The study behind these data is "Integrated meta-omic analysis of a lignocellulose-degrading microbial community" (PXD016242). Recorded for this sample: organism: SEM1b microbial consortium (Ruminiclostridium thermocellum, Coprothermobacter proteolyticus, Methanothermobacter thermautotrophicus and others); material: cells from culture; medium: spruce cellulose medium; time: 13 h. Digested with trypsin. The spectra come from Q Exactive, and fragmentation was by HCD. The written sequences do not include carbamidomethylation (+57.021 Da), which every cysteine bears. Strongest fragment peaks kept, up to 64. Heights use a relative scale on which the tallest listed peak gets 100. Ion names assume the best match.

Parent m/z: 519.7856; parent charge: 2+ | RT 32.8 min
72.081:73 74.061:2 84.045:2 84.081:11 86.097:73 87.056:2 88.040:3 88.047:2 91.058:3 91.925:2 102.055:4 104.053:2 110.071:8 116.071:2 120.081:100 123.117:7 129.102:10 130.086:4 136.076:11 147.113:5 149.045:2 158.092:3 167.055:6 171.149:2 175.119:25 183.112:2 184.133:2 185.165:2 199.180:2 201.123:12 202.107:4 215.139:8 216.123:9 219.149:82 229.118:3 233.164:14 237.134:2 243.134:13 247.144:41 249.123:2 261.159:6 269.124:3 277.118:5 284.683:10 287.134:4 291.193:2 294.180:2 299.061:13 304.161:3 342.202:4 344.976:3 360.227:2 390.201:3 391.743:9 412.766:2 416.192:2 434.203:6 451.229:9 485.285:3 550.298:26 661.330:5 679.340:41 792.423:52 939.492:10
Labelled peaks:
- 72.08: V immonium
- 84.05: E-H2O immonium
- 86.10: L/I immonium
- 102.06: E immonium
- 120.08: F immonium
- 158.09: y1-NH3
- 175.12: y1
- 201.12: EV-CO internal
- 215.14: IE-CO internal
- 219.15: a2
- 229.12: EV internal
- 233.16: FI-CO internal
- 243.13: IE internal
- 247.14: b2
- 249.12: FE-CO internal
- 261.16: FI internal
- 277.12: FE internal
- 287.13: y2-NH3
- 304.16: y2
- 342.20: IEV internal
- 360.23: b3
- 390.20: FIE internal
- 434.20: y3-NH3
- 451.23: y3
- 550.30: y4
- 661.33: y5-H2O
- 679.34: y5
- 792.42: y6
- 939.49: y7
Best match: VFIEVFER, 0.99
Chemical formula: C50H75N11O13
Precursor mass error: +2.0 ppm
Matched intensity: 80%
Bonds covered: 7 of 7
Organism: Methanothermobacter thermautotrophicus
Measured neutral mass: 1037.557 Da
Order taken from the database: none